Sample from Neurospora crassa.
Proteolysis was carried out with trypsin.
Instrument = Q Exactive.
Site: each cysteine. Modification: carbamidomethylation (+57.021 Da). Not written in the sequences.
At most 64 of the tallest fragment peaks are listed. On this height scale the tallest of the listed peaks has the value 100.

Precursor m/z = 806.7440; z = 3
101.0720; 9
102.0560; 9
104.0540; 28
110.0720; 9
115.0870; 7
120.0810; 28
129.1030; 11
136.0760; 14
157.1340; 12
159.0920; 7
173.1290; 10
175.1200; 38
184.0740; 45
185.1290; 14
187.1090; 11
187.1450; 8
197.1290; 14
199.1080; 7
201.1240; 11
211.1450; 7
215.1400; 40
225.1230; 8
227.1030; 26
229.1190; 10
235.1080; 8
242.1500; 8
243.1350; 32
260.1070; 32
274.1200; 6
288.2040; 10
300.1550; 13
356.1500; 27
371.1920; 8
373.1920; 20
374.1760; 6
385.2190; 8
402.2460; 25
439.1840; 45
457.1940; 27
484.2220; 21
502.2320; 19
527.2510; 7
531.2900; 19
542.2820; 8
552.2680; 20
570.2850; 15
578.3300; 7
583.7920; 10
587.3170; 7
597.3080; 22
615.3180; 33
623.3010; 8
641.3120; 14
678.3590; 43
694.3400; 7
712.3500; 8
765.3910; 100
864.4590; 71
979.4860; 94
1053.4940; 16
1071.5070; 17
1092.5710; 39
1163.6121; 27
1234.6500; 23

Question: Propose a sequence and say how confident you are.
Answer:
* ELMQLPEETIAAIDVSFENIR: 0.99

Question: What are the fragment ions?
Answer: 101.07 -> imm Q, 102.06 -> a1, 104.05 -> imm M, 120.08 -> imm F, 157.13 -> int IA-CO, 175.12 -> y1, 185.13 -> int IA, 187.11 -> int VS, 199.11 -> int PE-CO, 201.12 -> int ID-CO, 211.15 -> int LP, 215.14 -> a2, 225.12 -> b2-H2O, 227.10 -> int PE, 229.12 -> int ID, 235.11 -> int SF, 242.15 -> int QL, 243.14 -> b2, 260.11 -> int MQ, 288.20 -> y2, 300.16 -> int AID, 371.19 -> int AAID, 373.19 -> int LMQ, 374.18 -> b3, 385.22 -> y3-NH3, 402.25 -> y3, 457.19 -> int PEET, 484.22 -> b4-H2O, 502.23 -> b4, 531.29 -> y4, 597.31 -> b5-H2O, 615.32 -> b5, 641.31 -> int PEETIA, 678.36 -> y5, 765.39 -> y6, 864.46 -> y7, 979.49 -> y8, 1053.49 -> b9-H2O, 1071.51 -> b9, 1092.57 -> y9, 1163.61 -> y10, 1234.65 -> y11

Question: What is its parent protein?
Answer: Histidine biosynthesis trifunctional protein (his-3, P07685), residues 504 to 524.